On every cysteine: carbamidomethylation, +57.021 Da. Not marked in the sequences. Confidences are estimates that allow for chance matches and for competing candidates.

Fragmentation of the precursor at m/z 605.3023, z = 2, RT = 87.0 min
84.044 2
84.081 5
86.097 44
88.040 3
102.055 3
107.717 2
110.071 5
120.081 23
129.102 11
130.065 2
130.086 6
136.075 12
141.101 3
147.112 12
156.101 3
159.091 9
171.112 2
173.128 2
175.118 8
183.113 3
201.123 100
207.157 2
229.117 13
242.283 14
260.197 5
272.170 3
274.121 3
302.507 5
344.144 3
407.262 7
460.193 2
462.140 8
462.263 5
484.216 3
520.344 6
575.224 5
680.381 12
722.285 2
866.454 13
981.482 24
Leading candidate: DIDWCLFLK
Confidence: 99%
Theoretical neutral mass: 1208.5900 Da; Precursor error: +0.1 ppm; Protein match: EF-hand domain-containing family member C2 (A0A7M7G5C4); Protein positions: 725-733; Protein's organism: Nasonia vitripennis; Order taken from the database: D1-I2
Explained peaks:
84.044 2 ?
84.081 5 immonium K-NH3
86.097 44 immonium L/I
88.040 3 a1
102.055 3 ?
107.717 2 ?
110.071 5 ?
120.081 23 immonium F
129.102 11 y1-H2O
130.065 2 ?
130.086 6 y1-NH3
136.075 12 ?
141.101 3 ?
147.112 12 y1
156.101 3 ?
159.091 9 immonium W
171.112 2 ?
173.128 2 ?
175.118 8 ?
183.113 3 ?
201.123 100 a2
207.157 2 ?
229.117 13 b2
242.283 14 ?
260.197 5 y2
272.170 3 ?
274.121 3 int. CL
302.507 5 ?
344.144 3 b3
407.262 7 y3
460.193 2 ?
462.140 8 int. DWC
462.263 5 ?
484.216 3 ?
520.344 6 y4
575.224 5 int. IDWC
680.381 12 y5
722.285 2 ?
866.454 13 y6
981.482 24 y7

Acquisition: Biological source: Nasonia vitripennis. The digest was prepared with trypsin. Mass spectrometer: Q Exactive HF.